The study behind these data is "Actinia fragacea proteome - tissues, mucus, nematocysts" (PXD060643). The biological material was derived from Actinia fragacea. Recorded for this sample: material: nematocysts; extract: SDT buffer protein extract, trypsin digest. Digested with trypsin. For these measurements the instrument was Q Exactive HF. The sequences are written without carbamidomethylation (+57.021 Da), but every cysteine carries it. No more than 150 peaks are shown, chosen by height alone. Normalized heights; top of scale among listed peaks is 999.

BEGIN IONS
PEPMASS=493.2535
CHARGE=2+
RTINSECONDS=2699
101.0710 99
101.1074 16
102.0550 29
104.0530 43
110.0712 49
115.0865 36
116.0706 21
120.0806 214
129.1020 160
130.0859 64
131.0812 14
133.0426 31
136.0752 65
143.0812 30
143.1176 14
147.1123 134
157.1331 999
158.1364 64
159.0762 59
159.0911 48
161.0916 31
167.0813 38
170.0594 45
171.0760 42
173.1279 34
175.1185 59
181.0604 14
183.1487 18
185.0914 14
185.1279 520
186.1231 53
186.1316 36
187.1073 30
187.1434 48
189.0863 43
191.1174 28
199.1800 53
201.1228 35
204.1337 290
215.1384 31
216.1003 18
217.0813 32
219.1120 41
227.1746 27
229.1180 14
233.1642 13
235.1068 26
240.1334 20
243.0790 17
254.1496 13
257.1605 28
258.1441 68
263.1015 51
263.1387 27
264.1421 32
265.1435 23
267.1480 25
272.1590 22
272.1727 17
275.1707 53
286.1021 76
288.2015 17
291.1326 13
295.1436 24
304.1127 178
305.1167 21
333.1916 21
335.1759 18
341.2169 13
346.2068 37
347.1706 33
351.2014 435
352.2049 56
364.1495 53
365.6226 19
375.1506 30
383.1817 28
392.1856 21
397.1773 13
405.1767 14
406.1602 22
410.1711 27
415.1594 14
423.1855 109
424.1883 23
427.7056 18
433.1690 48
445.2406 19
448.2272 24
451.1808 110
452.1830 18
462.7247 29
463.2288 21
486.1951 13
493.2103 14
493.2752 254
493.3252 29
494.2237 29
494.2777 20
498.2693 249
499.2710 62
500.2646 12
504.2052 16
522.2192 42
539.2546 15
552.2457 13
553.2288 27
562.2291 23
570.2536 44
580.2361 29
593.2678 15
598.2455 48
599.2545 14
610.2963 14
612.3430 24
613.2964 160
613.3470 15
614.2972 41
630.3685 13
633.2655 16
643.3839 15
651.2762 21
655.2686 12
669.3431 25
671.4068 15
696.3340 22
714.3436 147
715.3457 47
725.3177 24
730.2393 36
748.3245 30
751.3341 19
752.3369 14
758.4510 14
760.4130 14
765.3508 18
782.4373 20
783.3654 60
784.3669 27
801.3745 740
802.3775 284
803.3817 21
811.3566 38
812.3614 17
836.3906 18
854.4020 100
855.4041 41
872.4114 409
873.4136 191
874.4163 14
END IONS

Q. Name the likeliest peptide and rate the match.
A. LASTDFFGK (0.99)

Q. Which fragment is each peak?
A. [(147.1123, "y1"), (204.1337, "y2"), (351.2014, "y3"), (498.2693, "y4"), (613.2964, "y5"), (714.3436, "y6"), (801.3745, "y7"), (872.4114, "y8"), (185.1279, "b2"), (272.1590, "b3"), (129.1020, "y1-H2O"), (130.0859, "y1-NH3"), (186.1231, "y2-H2O"), (187.1073, "y2-NH3"), (333.1916, "y3-H2O"), (696.3340, "y6-H2O"), (783.3654, "y7-H2O"), (392.1856, "y7-H2O^2"), (854.4020, "y8-H2O"), (427.7056, "y8-H2O^2"), (254.1496, "b3-H2O"), (157.1331, "a2"), (131.0812, "internal AS-CO"), (159.0762, "internal AS"), (161.0916, "internal ST-CO"), (171.0760, "internal ST-H2O"), (189.0863, "internal ST"), (217.0813, "internal TD"), (235.1068, "internal DF-CO"), (263.1015, "internal DF"), (267.1480, "internal FF-CO"), (286.1021, "internal STD-H2O"), (295.1436, "internal FF"), (304.1127, "internal STD"), (364.1495, "internal TDF"), (375.1506, "internal ASTD"), (410.1711, "internal DFF"), (451.1808, "internal STDF"), (101.1074, "K immonium"), (120.0806, "F immonium"), (158.1364, "a2+i"), (186.1316, "b2+i"), (305.1167, "internal STD+i"), (352.2049, "y3+i"), (452.1830, "internal STDF+i"), (499.2710, "y4+i"), (614.2972, "y5+i"), (715.3457, "y6+i"), (784.3669, "y7-H2O+i"), (802.3775, "y7+i"), (803.3817, "y7+2i"), (855.4041, "y8-H2O+i"), (873.4136, "y8+i"), (874.4163, "y8+2i")]